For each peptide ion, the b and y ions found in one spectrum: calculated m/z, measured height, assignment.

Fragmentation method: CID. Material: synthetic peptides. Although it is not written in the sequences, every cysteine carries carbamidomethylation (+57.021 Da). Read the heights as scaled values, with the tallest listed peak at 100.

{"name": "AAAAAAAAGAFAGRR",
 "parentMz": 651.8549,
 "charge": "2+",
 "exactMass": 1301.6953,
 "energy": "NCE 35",
 "mzs": [214.119, 285.156, 331.220, 356.193, 367.706, 388.242, 403.225, 427.230, 438.744, 459.279, 474.262, 498.267, 509.781, 545.299, 569.304, 580.818, 606.347, 616.336, 626.326, 677.384, 697.363, 734.406, 805.443, 844.431, 876.480, 915.468, 947.517, 972.490, 1018.554, 1089.591, 1128.591, 1160.628],
 "intensities": [34, 67, 7, 91, 5, 8, 13, 100, 25, 20, 40, 96, 59, 71, 39, 73, 27, 44, 25, 14, 13, 54, 51, 28, 43, 10, 38, 3, 16, 6, 100, 1],
 "ann": ["b3", "b4", "y2", "b5", "y7 2+", "y3", "y8 2+", "b6", "y9 2+", "y4", "y10 2+", "b7", "y11 2+", "y12 2+", "b8", "y13 2+", "y5", "y14 2+", "b9", "y6", "b10", "y7", "y8", "b11", "y9", "b12", "y10", "b13", "y11", "y12", "b14", "y13"]}

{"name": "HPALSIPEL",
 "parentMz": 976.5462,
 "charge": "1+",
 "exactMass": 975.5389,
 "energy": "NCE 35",
 "mzs": [306.156, 358.197, 419.240, 471.281, 506.272, 558.313, 619.356, 671.397, 716.409, 742.435, 839.487, 845.452],
 "intensities": [1, 31, 7, 3, 9, 1, 100, 5, 2, 14, 24, 19],
 "ann": ["b3", "y3", "b4", "y4", "b5", "y5", "b6", "y6", "b7", "y7", "y8", "b8"]}

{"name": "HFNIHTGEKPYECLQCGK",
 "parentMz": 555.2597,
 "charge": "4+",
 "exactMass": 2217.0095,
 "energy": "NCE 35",
 "mzs": [200.092, 204.134, 217.112, 285.135, 303.157, 325.164, 355.514, 364.165, 375.688, 383.173, 387.865, 399.178, 404.198, 428.202, 442.219, 447.694, 468.720, 471.216, 485.233, 490.223, 492.223, 512.262, 523.906, 529.226, 532.767, 538.577, 569.592, 576.272, 577.752, 605.308, 607.287, 618.958, 641.800, 645.301, 649.320, 662.825, 672.301, 691.309, 694.324, 706.321, 727.347, 734.832, 750.368, 765.338, 785.355, 807.362, 807.390, 853.885, 863.904, 894.381, 910.427, 927.933, 936.432, 1057.444, 1154.497, 1161.580, 1282.592, 1411.634],
 "intensities": [1, 2, 1, 11, 1, 27, 1, 14, 17, 4, 2, 5, 2, 2, 5, 2, 10, 1, 10, 1, 19, 30, 25, 4, 36, 12, 8, 14, 14, 20, 7, 11, 8, 12, 10, 2, 3, 16, 41, 5, 4, 46, 2, 35, 100, 5, 5, 7, 3, 13, 4, 4, 1, 2, 9, 1, 1, 1],
 "ann": ["b3 2+", "y2", "b5 3+", "b2", "y5 2+", "b5 2+", "b9 3+", "y3", "b6 2+", "y6 2+", "b10 3+", "b3", "b7 2+", "y10 3+", "b11 3+", "y7 2+", "b8 2+", "y11 3+", "b12 3+", "y12 3+", "y4", "b4", "y13 3+", "y8 2+", "b9 2+", "b13 3+", "y14 3+", "b14 3+", "y9 2+", "y5", "y15 3+", "b15 3+", "y10 2+", "y16 3+", "b5", "b11 2+", "b16 3+", "b17 3+", "y17 3+", "y11 2+", "b12 2+", "y12 2+", "b6", "y6", "y13 2+", "b13 2+", "b7", "y14 2+", "b14 2+", "y7", "y15 2+", "b15 2+", "b8", "y8", "y9", "b10", "y10", "y11"]}

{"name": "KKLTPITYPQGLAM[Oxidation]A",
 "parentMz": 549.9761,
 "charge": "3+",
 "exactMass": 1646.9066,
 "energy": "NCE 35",
 "mzs": [185.644, 236.168, 237.090, 284.694, 308.127, 341.237, 370.281, 391.760, 421.212, 471.329, 473.292, 478.233, 568.382, 585.848, 606.292, 614.358, 670.900, 681.466, 703.344, 706.419, 779.937, 782.513, 866.408, 945.577, 967.455],
 "intensities": [1, 1, 8, 1, 8, 7, 1, 9, 1, 20, 28, 3, 1, 5, 1, 4, 37, 3, 13, 75, 100, 3, 4, 2, 3],
 "ann": ["b3 2+", "b4 2+", "y2", "b5 2+", "y3", "b6 2+", "b3", "b7 2+", "y4", "b4", "b8 2+", "y5", "b5", "b10 2+", "y6", "b11 2+", "b12 2+", "b6", "y7", "b13 2+", "b14 2+", "b7", "y8", "b8", "y9"]}

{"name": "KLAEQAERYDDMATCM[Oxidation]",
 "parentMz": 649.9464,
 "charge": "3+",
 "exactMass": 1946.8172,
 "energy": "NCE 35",
 "mzs": [242.186, 285.666, 313.223, 321.184, 326.084, 427.132, 442.266, 463.756, 498.169, 545.288, 570.325, 602.801, 629.209, 641.362, 654.239, 660.315, 689.757, 725.835, 744.236, 761.354, 770.404, 811.878, 859.263, 891.893, 910.368, 926.505, 1022.326, 1089.569, 1178.427, 1319.623, 1521.700],
 "intensities": [10, 1, 1, 1, 18, 22, 3, 7, 6, 4, 3, 13, 20, 62, 1, 48, 3, 59, 7, 88, 11, 100, 4, 92, 8, 1, 2, 1, 1, 1, 1],
 "ann": ["b2", "b5 2+", "b3", "b6 2+", "y2", "y3", "b4", "b8 2+", "y4", "b9 2+", "b5", "b10 2+", "y5", "b6", "y10 2+", "b11 2+", "y11 2+", "b12 2+", "y6", "b13 2+", "b7", "b14 2+", "y7", "b15 2+", "y15 2+", "b8", "y8", "b9", "y9", "b11", "b13"]}

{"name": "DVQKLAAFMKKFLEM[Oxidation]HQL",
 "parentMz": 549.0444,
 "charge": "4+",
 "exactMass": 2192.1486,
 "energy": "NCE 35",
 "mzs": [199.113, 215.103, 236.132, 260.160, 328.192, 337.152, 343.161, 354.520, 363.711, 378.211, 393.694, 397.218, 397.219, 437.245, 467.229, 471.256, 489.921, 502.765, 507.627, 513.600, 531.276, 537.279, 574.974, 584.340, 595.324, 599.653, 630.860, 655.377, 660.844, 673.297, 688.025, 693.381, 704.394, 726.414, 734.378, 760.937, 769.897, 786.381, 805.415, 825.458, 861.957, 873.483, 898.976, 933.450, 967.505, 990.034, 1004.523, 1039.568, 1061.545, 1132.618, 1189.640],
 "intensities": [1, 7, 1, 5, 2, 1, 5, 1, 2, 1, 1, 4, 4, 2, 4, 7, 17, 4, 5, 10, 32, 17, 10, 7, 13, 3, 8, 100, 33, 17, 31, 2, 5, 13, 23, 5, 17, 6, 12, 2, 11, 5, 2, 2, 7, 1, 1, 1, 1, 1, 1],
 "ann": ["y3 2+", "b2", "b4 2+", "y2", "b6 2+", "y5 2+", "b3", "y8 3+", "b7 2+", "b10 3+", "y6 2+", "y9 3+", "y3", "b8 2+", "y7 2+", "b4", "y11 3+", "b9 2+", "b13 3+", "y12 3+", "y8 2+", "y13 3+", "y14 3+", "b5", "y9 2+", "b15 3+", "b11 2+", "b6", "y10 2+", "y5", "b17 3+", "y17 3+", "b12 2+", "b7", "y11 2+", "b13 2+", "y12 2+", "y6", "y13 2+", "b14 2+", "y14 2+", "b8", "b15 2+", "y7", "b16 2+", "y16 2+", "b9", "y17 2+", "y8", "b10", "y9"]}